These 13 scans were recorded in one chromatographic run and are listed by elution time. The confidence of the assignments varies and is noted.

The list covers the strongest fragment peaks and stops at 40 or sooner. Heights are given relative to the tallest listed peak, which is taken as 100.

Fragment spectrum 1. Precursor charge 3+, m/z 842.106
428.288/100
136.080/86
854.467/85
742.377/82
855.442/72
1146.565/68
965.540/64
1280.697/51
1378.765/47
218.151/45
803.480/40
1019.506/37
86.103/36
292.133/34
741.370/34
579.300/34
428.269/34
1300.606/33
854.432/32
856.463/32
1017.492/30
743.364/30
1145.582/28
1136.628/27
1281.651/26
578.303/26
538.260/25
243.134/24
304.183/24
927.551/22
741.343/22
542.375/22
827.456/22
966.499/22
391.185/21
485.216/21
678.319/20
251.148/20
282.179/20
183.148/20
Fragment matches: y4 428.288; b8 854.467; y12 1280.697; y2 218.151; y7 803.480; internal-AGY 292.133; b7 741.370; b10 1145.582; y10 1136.628; b6 578.303; b2 251.148
Suggested sequence: HLAQAGYIYQVGSGIYN(deam)FLPLAK - 75%

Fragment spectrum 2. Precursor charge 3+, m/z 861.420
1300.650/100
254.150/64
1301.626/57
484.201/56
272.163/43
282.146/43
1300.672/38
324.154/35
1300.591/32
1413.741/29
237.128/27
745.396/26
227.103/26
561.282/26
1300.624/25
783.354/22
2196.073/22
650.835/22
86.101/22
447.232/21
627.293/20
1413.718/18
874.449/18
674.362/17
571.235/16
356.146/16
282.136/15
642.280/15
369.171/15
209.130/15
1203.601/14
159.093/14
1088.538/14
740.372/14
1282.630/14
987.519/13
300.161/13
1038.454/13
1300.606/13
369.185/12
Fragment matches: y11 1300.650; internal-PEEQ 484.201; a2 272.163; b2-H2O 282.146; y12 1413.741; y6 745.396; internal-PE 227.103; y4 561.282; y18 2196.073; y11²⁺ 650.835; y3 447.232; y7 874.449; y5 674.362; internal-PEE 356.146; b3-H2O 369.171; y10 1203.601; immonium W 159.093; b10 1282.630; y8 987.519; b2 300.161; b8-H2O 1038.454
Suggested sequence: E(cam)LSPEEQWLLPDTIEAINHYK - 40%; (cam)-ELSPEEQWLLPDTIEAINHYK - 30%
These differ only in where the modification sits.

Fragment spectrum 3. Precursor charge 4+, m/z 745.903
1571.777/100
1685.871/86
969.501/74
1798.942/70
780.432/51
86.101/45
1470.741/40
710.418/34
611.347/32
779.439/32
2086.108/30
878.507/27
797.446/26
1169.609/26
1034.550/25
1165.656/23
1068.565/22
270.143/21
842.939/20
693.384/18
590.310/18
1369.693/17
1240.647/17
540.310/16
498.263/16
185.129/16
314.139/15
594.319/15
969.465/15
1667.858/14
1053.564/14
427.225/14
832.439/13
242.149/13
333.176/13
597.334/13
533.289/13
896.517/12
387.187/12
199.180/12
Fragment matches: y13 1571.777; y7 969.501; b8-NH3 780.432; y12 1470.741; b7 710.418; b6 611.347; b8-H2O 779.439; b9-H2O 878.507; b8 797.446; y9 1169.609; y18-NH3²⁺ 1034.550; b12-H2O 1165.656; y8 1068.565; y14²⁺ 842.939; b7-NH3 693.384; y4 590.310; y11 1369.693; y10 1240.647; b5 540.310; b2 185.129; b6-NH3 594.319; y14-NH3 1667.858; b11-NH3 1053.564; internal-ALQN 427.225; y6 832.439; internal-LQ 242.149; b9 896.517; y3-H2O 387.187
Suggested sequence: IALQNAVSVSSLLLTTEATVHEIK(cam)EEK - 25%; IALQNAVSVSSLLLTTEATVHEIKEE(cam)K - 20%; IALQNAVSVSSLLLTTEATVHE(cam)IKEEK - 20%
These differ only in where the modification sits.

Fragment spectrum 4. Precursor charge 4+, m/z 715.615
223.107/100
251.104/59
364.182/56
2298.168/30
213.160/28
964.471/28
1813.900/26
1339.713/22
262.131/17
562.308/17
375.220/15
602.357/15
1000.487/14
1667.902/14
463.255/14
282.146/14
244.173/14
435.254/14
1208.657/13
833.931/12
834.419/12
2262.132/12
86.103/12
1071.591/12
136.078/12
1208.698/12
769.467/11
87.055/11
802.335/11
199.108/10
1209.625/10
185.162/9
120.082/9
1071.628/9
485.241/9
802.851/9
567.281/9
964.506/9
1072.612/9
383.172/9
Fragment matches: a2 223.107; b2 251.104; b3 364.182; y21 2298.168; internal-LV 213.160; y16 1813.900; y12 1339.713; y3 375.220; y5 602.357; b4 463.255; y11 1208.657; y15²⁺ 833.931; y10 1071.591; immonium Y 136.078; immonium N 87.055; internal-PT 199.108; immonium F 120.082; y17²⁺ 964.506
Suggested sequence: SYLVVPTTANFNNVMHGGELLNLLDK - 90%
Modified residues: none
Molecular formula: C128H203N33O39S
Protein's organism: Helicobacter pylori

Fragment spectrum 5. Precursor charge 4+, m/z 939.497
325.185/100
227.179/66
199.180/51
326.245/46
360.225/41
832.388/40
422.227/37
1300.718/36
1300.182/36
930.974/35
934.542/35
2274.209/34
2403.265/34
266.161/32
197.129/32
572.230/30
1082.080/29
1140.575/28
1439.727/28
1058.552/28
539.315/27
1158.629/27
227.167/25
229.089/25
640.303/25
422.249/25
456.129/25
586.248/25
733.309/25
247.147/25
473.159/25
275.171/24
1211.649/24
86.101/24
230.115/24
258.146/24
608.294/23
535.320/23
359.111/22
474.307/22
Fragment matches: internal-PVQ 325.185; b2 227.179; a2 199.180; b3 326.245; internal-IVF 360.225; y23²⁺ 1300.182; y16²⁺ 930.974; y21 2403.265; internal-PVQLT 539.315; y2 275.171; y10 1211.649; y2-NH3 258.146; y4 535.320
Suggested sequence: LIVFLNENNVPVQLTSISAPEHKFEGLTQ(deam)IFQK - 15%; LIVFLN(deam)ENNVPVQLTSISAPEHKFEGLTQIFQK - 10%; LIVFLNEN(deam)NVPVQLTSISAPEHKFEGLTQIFQK - 10%; LIVFLNENN(deam)VPVQLTSISAPEHKFEGLTQIFQK - 10%
These differ only in where the modification sits.

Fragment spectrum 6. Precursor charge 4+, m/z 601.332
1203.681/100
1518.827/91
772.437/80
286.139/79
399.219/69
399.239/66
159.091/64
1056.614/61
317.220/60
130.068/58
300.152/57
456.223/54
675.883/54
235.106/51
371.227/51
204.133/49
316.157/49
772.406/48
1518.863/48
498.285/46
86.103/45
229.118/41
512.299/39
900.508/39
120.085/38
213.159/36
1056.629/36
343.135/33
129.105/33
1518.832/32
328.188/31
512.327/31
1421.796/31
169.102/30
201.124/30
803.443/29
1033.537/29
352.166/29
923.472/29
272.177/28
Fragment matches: none made
Suggested sequence: no peptide assigned

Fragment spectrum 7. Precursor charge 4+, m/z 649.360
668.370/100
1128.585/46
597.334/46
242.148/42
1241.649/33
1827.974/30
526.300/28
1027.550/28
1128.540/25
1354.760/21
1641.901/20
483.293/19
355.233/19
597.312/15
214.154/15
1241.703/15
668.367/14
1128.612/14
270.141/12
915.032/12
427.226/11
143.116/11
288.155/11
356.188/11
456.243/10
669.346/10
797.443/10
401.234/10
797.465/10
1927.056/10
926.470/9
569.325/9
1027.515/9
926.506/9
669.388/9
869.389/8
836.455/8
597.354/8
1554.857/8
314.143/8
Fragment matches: b6 668.370; y10 1128.585; b5 597.334; b2 242.148; y11 1241.649; y17 1827.974; y4 526.300; y9 1027.550; y12 1354.760; y15 1641.901; b4 483.293; b3 355.233; a2 214.154; internal-ALQN 427.226; a1 143.116; internal-SSL 288.155; y7 797.443; y18 1927.056; y8 926.506; b8-H2O 836.455; y14 1554.857; internal-QNA 314.143
Suggested sequence: (cam)-IALQNAVSVSSLLLTTEATVHEIK - 75%

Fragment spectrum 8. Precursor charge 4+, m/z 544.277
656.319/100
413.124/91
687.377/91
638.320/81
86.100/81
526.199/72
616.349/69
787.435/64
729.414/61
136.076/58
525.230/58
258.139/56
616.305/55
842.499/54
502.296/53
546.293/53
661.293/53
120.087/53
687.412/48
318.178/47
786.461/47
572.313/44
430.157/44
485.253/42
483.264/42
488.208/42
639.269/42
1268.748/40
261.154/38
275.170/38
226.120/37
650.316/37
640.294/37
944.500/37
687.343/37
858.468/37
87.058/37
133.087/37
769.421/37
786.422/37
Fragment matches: b5 656.319; b3-NH3 413.124; y7 687.377; b5-H2O 638.320; y6 616.349; b4-H2O 525.230; y3 318.178; y8 786.461; b3 430.157; y2 261.154; y10 944.500; b6 769.421
Suggested sequence: (cam)-QDELLLEAFNSAVAANIGNK - 30%

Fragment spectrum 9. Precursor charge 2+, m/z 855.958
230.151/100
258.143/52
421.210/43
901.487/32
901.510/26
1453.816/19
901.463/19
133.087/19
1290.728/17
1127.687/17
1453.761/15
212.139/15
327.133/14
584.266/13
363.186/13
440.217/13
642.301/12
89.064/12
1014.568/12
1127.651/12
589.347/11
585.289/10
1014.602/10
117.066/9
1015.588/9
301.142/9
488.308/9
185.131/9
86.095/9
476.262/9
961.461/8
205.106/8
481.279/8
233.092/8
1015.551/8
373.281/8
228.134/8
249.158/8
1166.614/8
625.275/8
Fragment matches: a2 230.151; b2 258.143; b3 421.210; y8 901.510; y12 1453.816; y11 1290.728; internal-YY 327.133; b4 584.266; internal-IYY 440.217; y9 1014.568; y10 1127.651; a1 117.066; y4 488.308; immonium L/I 86.095; y3 373.281; internal-NL 228.134
Suggested sequence: (cam)-SIYYLLGENLDLLK - 70%

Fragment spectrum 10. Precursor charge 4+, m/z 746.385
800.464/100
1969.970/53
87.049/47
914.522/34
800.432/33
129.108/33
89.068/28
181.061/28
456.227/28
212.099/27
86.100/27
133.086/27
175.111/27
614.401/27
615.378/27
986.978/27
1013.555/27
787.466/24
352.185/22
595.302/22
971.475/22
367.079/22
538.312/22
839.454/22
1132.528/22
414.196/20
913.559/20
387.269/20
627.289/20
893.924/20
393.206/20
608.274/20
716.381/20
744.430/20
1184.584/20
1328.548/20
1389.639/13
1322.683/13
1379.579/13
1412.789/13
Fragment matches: b17 1969.970; y8 914.522; y5 615.378; y3 387.269; b21²⁺ 1184.584; y13 1412.789
Suggested sequence: SPLDNKPFEEYLHSQIAVIGEN(deam)ILVR - 25%; SPLDNKPFEEYLHSQ(deam)IAVIGENILVR - 10%; SPLDN(deam)KPFEEYLHSQIAVIGENILVR - 10%
These differ only in where the modification sits.

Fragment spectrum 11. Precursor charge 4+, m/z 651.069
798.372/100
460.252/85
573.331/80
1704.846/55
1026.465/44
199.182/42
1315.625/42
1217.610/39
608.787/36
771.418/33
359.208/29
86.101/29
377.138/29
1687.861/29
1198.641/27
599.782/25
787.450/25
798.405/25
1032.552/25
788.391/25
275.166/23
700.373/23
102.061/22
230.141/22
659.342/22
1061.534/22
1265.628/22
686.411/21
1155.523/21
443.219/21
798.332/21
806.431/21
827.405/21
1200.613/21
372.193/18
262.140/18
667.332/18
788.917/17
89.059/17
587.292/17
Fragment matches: y6 798.372; b16 1704.846; y8 1026.465; b13-H2O 1315.625; b12-H2O²⁺ 608.787; b7 771.418; b15²⁺ 788.391; y2 275.166; y22²⁺ 1265.628; y9 1155.523; b8-NH3²⁺ 443.219; b13²⁺ 667.332; b5 587.292
Suggested sequence: AQLHHAIMSASSVIEEVFNDFAK(cam) - 25%; AQLHHAIMSASSVIEEVFND(cam)FAK - 10%
These differ only in where the modification sits.

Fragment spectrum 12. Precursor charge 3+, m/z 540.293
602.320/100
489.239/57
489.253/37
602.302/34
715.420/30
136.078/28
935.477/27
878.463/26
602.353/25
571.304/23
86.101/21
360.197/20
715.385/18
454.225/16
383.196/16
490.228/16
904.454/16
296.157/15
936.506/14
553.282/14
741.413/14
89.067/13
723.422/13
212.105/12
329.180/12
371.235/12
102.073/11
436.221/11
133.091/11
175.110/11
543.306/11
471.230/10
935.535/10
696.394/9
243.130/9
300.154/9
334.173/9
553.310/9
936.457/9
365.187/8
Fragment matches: y5 602.320; y4 489.239; y6 715.420; immonium Y 136.078; y8 935.477; y7 878.463; b6 571.304; y3 360.197; b5-H2O 454.225; b4-H2O 383.196; b9 904.454; b3-H2O 296.157; b8 741.413; internal-ASAV 329.180; a6 543.306; y4-H2O 471.230; b2 243.130; internal-IGY 334.173
Suggested sequence: ELASAVIGYLLENAR - 75%

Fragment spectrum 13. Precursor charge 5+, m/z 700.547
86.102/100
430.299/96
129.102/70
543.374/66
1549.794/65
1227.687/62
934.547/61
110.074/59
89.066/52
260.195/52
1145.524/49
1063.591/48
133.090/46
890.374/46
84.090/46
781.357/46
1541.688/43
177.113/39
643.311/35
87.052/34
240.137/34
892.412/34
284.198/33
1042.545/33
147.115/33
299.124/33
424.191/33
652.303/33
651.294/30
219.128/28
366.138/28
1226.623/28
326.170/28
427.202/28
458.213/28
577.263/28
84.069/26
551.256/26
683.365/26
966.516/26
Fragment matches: y4 430.299; y1-H2O 129.102; y5 543.374; y8 934.547; y2 260.195; y9 1063.591; y1 147.115; internal-QHSA 424.191
Suggested sequence: N(deam)GTQDLQHSAQHVEDLGALEKYEDYLLGLLK - 45%; NGTQDLQHSAQHVEDLGALEKYEDYLLGLLK as its M+1 isotope - 10%
Deamidation and a 13C precursor both add about 1 Da.

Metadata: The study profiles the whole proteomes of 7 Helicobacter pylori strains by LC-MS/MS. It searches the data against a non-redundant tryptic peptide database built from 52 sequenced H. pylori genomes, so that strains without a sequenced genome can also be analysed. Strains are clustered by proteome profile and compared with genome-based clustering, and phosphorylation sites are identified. Experimental condition: organism: Helicobacter pylori. Cleaved with trypsin.